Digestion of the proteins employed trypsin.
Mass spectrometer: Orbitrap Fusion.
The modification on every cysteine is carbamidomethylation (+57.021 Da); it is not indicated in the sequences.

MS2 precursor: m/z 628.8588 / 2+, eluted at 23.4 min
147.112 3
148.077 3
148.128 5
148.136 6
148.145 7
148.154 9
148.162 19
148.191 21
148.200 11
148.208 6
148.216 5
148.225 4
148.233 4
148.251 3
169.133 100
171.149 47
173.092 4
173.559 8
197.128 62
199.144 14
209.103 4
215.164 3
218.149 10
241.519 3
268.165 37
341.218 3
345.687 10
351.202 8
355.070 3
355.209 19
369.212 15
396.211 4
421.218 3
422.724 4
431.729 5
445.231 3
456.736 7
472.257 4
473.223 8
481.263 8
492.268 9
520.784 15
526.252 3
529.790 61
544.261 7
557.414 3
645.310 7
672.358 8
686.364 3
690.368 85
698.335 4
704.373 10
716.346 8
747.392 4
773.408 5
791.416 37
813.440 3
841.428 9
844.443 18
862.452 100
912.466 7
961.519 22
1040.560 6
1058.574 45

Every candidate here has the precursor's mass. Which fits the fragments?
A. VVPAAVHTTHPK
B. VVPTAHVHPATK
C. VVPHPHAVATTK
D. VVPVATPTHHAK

Answer: D
b and y ions matched: 6 for A, 6 for B, 6 for C and 15 for D.

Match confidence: 99%
Fragment assignments:
147.112 y1+
169.133 internal VP-CO
171.149 a2+
173.092 internal AT
197.128 internal VP
199.144 b2+
209.103 internal HA
218.149 y2+
268.165 internal PVA
345.687 y6++
355.209 y3+
369.212 internal PVAT
396.211 y7++
422.724 y8-H2O++
431.729 y8++
472.257 y9-H2O++
473.223 internal PTHH
481.263 y9++
492.268 y4+
520.784 y10-H2O++
529.790 y10++
544.261 internal PTHHA
672.358 y6-H2O+
690.368 y6+
773.408 y7-H2O+
791.416 y7+
844.443 y8-H2O+
862.452 y8+
961.519 y9+
1040.560 y10-H2O+
1058.574 y10+